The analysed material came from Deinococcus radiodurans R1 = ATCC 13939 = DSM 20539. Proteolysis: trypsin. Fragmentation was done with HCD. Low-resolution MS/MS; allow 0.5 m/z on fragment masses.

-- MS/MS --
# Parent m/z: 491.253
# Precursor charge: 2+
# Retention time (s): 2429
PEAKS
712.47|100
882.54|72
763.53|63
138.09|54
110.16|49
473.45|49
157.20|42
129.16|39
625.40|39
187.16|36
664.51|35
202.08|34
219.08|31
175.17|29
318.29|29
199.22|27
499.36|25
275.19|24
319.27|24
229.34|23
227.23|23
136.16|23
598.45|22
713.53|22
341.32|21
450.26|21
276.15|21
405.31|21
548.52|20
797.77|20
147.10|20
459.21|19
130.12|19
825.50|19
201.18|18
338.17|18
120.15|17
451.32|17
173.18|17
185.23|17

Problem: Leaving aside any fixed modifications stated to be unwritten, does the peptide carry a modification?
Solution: No, there is none to report.

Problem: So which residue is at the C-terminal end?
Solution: Arginine [R].

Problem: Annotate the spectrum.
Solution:
- 175.17: y1 +R
- 405.31: y3 +ET
- 625.40: y5 +GY
- 712.47: y6 +S
- 825.50: y7 +L
- 882.54: y8 +G
- 157.20: b2 +VG
- 129.16: a2
- 136.16: imm Y
- 713.53: y6 iso1

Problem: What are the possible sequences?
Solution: VGLSGYETR (99%)